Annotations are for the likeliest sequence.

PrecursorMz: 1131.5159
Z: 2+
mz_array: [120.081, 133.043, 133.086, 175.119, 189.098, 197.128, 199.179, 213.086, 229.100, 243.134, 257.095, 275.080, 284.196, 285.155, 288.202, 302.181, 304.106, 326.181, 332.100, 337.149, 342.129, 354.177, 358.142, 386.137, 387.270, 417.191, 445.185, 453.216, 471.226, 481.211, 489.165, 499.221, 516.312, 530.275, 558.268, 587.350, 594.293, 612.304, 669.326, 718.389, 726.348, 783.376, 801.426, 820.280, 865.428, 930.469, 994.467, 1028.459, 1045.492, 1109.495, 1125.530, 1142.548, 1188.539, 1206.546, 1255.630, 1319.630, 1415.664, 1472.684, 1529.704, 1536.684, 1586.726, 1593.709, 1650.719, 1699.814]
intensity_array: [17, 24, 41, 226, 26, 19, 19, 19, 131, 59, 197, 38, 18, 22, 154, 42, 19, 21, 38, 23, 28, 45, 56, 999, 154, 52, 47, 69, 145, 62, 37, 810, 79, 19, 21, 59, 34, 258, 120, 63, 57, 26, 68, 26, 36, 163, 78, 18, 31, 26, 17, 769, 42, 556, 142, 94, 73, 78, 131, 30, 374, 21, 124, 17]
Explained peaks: b3 at 386.137 | b4 at 499.221 | y10-CH4SO at 1142.548 | y10 at 1206.546 | y15-CH4SO at 1586.726 | b5 at 612.304 | y1 at 175.119 | b2 at 257.095 | y8-CH4SO at 930.469 | y3 at 387.270 | y2 at 288.202 | a4 at 471.226 | y11-CH4SO at 1255.630 | a2 at 229.100 | y14-CH4SO at 1529.704 | y15 at 1650.719 | b6 at 669.326 | y11 at 1319.630 | y4 at 516.312 | y13-CH4SO at 1472.684 | y8 at 994.467 | y12-CH4SO at 1415.664 | y7-CH4SO at 801.426 | y6 at 718.389 | b4-H2O at 481.211 | internal IE at 243.134 | y5 at 587.350 | b7 at 726.348 | a3 at 358.142 | y10-H2O at 1188.539 | internal GGC[Carbamidomethyl] at 275.080 | internal GGGC[Carbamidomethyl] at 332.100 | internal PDEM[Oxidation] at 489.165 | y7 at 865.428 | b5-H2O at 594.293 | y9-CH4SO at 1045.492 | y13 at 1536.684 | internal PDE at 342.129 | b8 at 783.376 | y9 at 1109.495 | imm. C(cam) at 133.043 | internal LGGG at 285.155 | y14 at 1593.709 | internal PD at 213.086 | internal LLG at 284.196 | y16-CH4SO at 1699.814
Best match: C[Pyro-carbamidomethyl]IELLGGGC[Carbamidomethyl]LPDEM[Oxidation]MAEVLR (0.70)
Neutral mass: 2261.017 Da

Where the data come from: Species listed for the study: Spodoptera frugiperda and Trichoplusia ni. The protease here was trypsin. Charge deconvolution was applied to those fragments whose charge was readable.